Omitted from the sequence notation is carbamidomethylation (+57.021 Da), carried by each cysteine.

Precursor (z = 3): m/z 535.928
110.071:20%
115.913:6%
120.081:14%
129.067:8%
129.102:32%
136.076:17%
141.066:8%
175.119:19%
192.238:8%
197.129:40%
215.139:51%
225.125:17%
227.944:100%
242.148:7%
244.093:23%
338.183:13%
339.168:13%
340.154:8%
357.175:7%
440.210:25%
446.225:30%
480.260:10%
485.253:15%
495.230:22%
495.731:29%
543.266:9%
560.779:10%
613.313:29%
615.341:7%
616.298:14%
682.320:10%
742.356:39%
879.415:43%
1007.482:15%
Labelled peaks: {"110.07": "imm H", "120.08": "imm F", "136.08": "imm Y", "175.12": "y1", "215.14": "a2", "225.13": "b2-18", "242.15": "internal LQ", "244.09": "internal NE", "338.18": "y2", "339.17": "b3-18", "340.15": "b3-17", "357.18": "b3", "440.21": "y6(2+)", "485.25": "y3", "495.23": "y7-18(2+)", "495.73": "y7-17(2+)", "560.78": "y8(2+)", "613.31": "y4", "616.30": "y9-18(2+)", "682.32": "y10(2+)", "742.36": "y5", "879.42": "y6", "1007.48": "y7"}
Rank 1: ELNELQHEQFYR (99%)
Monoisotopic mass: 1604.7583 Da | Matched intensity: 64% | Backbone bonds with an ion: 10 of 11 | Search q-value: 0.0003 | Protein match: Heat shock protein 75 kDa, mitochondrial (TRAP1, A0A0P6J364) | Order taken from the database: E1-L2

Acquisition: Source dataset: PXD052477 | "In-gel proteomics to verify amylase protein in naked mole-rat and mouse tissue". The study covers Mus musculus and Heterocephalus glaber. Experimental condition: extract: in-gel tryptic digest. The enzyme used for digestion was trypsin. Mass spectrometer Orbitrap Exploris 480, fragmentation HCD.